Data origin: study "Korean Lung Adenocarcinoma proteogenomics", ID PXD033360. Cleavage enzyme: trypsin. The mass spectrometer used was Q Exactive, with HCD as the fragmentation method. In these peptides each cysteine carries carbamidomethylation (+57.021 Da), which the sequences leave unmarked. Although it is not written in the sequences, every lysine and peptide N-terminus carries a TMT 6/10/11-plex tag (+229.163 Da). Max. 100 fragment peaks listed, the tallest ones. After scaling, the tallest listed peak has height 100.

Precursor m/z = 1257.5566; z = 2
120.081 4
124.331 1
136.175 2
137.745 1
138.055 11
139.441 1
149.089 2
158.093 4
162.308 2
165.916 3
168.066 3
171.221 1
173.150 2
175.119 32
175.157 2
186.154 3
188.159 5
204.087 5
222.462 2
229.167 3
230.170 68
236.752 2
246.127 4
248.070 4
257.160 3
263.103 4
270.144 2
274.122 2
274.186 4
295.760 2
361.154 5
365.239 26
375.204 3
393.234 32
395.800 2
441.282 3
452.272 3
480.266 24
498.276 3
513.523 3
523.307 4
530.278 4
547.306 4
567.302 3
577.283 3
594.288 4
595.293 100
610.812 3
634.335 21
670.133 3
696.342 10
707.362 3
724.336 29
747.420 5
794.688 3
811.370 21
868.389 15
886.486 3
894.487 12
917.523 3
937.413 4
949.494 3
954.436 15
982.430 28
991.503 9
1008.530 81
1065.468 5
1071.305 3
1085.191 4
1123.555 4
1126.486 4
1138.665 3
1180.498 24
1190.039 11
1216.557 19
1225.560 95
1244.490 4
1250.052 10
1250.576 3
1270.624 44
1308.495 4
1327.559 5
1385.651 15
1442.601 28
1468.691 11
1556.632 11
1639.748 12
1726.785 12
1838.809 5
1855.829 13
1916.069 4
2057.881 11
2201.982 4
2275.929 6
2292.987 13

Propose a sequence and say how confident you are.
YSDESGNM[+15.9949]DFDNFISCLVR
Confidence: 99%
Could also be: none in contention

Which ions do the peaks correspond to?
immonium F (120.081) | y1-NH3 (158.093) | y1 (175.119) | tag ion (230.170) | internal-CL-CO (246.127) | internal-SC (248.070) | y2-NH3 (257.160) | internal-DF (263.103) | internal-CL (274.122) | y2 (274.186) | internal-ISC (361.154) | a1 (365.239) | internal-NFI (375.204) | b1 (393.234) | a2 (452.272) | b2 (480.266) | y4-NH3 (530.278) | y4 (547.306) | a3 (567.302) | b3-H2O (577.283) | b3 (595.293) | y5 (634.335) | a4 (696.342) | b4 (724.336) | y6 (747.420) | b5 (811.370) | b6 (868.389) | y7 (894.487) | a7 (954.436) | b7 (982.430) | y8-NH3 (991.503) | y8 (1008.530) | b8-CH4SO (1065.468) | y9 (1123.555) | b9-CH4SO (1180.498) | precursor-CH4SO++ (1225.560) | b9 (1244.490) | y10 (1270.624) | b10-CH4SO (1327.559) | y11 (1385.651) | b11-CH4SO (1442.601) | y12-CH4SO (1468.691) | b12-CH4SO (1556.632) | y14-CH4SO (1639.748) | y15-CH4SO (1726.785) | y16-CH4SO (1855.829) | y18-CH4SO (2057.881)